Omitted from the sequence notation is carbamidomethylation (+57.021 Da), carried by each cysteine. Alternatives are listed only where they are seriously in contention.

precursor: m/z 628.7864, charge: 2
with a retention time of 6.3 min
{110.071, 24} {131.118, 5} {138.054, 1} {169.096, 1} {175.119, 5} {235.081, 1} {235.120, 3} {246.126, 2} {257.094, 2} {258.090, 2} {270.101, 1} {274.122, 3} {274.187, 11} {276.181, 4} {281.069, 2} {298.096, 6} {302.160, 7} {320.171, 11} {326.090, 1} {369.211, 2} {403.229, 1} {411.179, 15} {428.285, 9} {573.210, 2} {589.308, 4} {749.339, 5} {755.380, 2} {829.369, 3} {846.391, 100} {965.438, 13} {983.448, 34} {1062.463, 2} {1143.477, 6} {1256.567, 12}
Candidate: LCHPCWEVR (very high, 99%)
Monoisotopic mass: 1255.5590 Da; Mass error: -0.6 ppm; Matched intensity: 84%; Bond coverage: 8 of 8; Stretches of unproven order: none
Fragment matches: [(110.071, "immonium H"), (175.119, "y1"), (235.120, "internal HP"), (246.126, "a2"), (258.090, "internal PC"), (270.101, "internal CH-CO"), (274.122, "b2"), (274.187, "y2"), (298.096, "internal CH"), (403.229, "y3"), (411.179, "b3"), (573.210, "internal PCWE"), (589.308, "y4"), (749.339, "y5"), (829.369, "y6-NH3"), (846.391, "y6"), (965.438, "y7-H2O"), (983.448, "y7"), (1143.477, "y8"), (1256.567, "precursor")]

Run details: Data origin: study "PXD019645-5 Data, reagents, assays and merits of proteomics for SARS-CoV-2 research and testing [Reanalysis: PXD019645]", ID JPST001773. The peptides come from proteins digested with trypsin. Recorded on Orbitrap Fusion Lumos.